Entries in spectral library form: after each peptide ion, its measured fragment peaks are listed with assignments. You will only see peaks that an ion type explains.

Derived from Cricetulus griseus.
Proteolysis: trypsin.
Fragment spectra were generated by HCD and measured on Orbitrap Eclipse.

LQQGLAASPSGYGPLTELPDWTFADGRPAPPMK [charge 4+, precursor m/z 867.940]
    183.149=92 "int PL-CO"
    211.145=81 "int PL"
    231.098=81 "int TE"
    242.150=165 "b2"
    353.183=61 "b3-NH3"
    370.209=53 "b3"
    427.235=58 "b4"
    441.239=67 "int PLTE"
    472.259=129 "y4"
    540.316=96 "b5"
    554.323=70 "int PLTEL"
    611.348=83 "b6"
    682.390=161 "b7"
    737.371=157 "y13++"
    747.048=168 "y20+++"
    751.409=65 "b8-H2O"
    752.399=89 "b8-NH3"
    769.422=132 "b8"
    843.410=999 "y15++"
    853.470=152 "y8"
    899.953=271 "y16++"
    900.777=188 "y25+++"
    929.787=65 "y26+++"
    930.121=135 "y26+++ isotope"
    964.474=275 "y17++"
    1010.529=77 "b11"
    1014.998=472 "y18++"
    1039.533=74 "y10"
    1071.541=121 "y19++"
    1120.066=317 "y20++"
    1139.572=51 "y21-H2O++"
    1140.075=82 "y21-H2O++ isotope"
    1148.578=291 "y21++"
    1173.588=54 "b12"
    1174.592=72 "b12 isotope"
    1230.611=188 "b13"
    1258.611=62 "y23++"
    1287.650=84 "y12"
    1685.811=193 "y15"
Confidence: 0.99

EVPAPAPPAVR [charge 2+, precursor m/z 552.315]
    175.119=67 "y1"
    201.124=294 "a2"
    229.119=197 "b2"
    270.169=361 "y5++"
    308.161=69 "b3-H2O"
    337.188=63 "int PAPA"
    354.215=999 "y7++"
    389.733=59 "y8++"
    438.260=241 "y9++"
    539.332=322 "y5"
    610.369=66 "y6"
    707.422=757 "y7"
    778.459=73 "y8"
    875.513=198 "y9"
Confidence: 0.99

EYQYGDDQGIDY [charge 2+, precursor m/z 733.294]
    136.076=999 "Imm-Y"
    143.118=70 "int GI-CO"
    171.113=78 "int GI"
    182.081=498 "y1"
    229.119=68 "int ID"
    244.093=69 "int DQ"
    265.119=223 "a2"
    275.103=135 "b2-H2O"
    279.098=147 "y2-H2O"
    286.140=94 "int GID"
    292.130=103 "int YQ"
    293.114=138 "b2"
    297.109=776 "y2"
    403.162=362 "b3-H2O"
    414.200=72 "int DQGI"
    421.173=203 "b3"
    451.147=73 "int YGDD"
    584.237=69 "b4"
    864.339=68 "y8-H2O"
    1038.382=152 "b9-H2O"
    1056.393=171 "b9"
Confidence: 0.99